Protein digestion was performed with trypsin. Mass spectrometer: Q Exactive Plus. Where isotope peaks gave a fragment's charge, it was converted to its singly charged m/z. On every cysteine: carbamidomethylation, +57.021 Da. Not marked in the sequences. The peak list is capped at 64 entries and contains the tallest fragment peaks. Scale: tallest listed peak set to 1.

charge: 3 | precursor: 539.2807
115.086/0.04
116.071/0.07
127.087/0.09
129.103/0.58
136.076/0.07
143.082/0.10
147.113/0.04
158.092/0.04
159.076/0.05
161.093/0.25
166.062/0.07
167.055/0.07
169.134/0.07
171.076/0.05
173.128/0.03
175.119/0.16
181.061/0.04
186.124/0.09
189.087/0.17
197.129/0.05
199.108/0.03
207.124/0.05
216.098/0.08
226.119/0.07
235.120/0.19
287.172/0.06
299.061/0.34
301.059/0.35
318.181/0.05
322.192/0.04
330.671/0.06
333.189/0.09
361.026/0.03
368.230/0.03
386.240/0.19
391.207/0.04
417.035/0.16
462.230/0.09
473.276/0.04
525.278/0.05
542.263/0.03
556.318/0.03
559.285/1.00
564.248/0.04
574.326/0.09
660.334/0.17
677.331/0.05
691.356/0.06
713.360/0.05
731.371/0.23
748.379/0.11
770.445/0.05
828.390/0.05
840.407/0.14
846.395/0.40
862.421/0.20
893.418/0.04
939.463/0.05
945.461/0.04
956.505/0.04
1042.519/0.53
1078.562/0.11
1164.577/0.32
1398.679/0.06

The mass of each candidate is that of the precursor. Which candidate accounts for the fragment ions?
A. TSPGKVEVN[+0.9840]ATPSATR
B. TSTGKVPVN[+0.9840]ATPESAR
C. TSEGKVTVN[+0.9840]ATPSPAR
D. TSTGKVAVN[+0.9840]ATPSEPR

Candidate B. The matched b and y ions number 2 for A, 14 for B, 2 for C and 4 for D.

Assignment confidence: near certain, 99%
Labelled peaks: 175.119 = y1; 333.189 = y3; 462.230 = y4; 559.285 = y5; 660.334 = y6; 330.671 = y6++; 731.371 = y7; 846.395 = y8; 945.461 = y9; 1042.519 = y10; 189.087 = b2; 574.326 = b6; 770.445 = b8; 956.505 = b10; 158.092 = y1-NH3; 542.263 = y5-NH3; 713.360 = y7-H2O; 828.390 = y8-H2O; 171.076 = b2-H2O; 556.318 = b6-H2O; 677.331 = b14-NH3++; 161.093 = a2; 159.076 = TG internal; 169.134 = VP-CO internal; 186.124 = GK internal; 197.129 = VP internal; 199.108 = TP internal; 287.172 = TGK internal; 386.240 = TGKV internal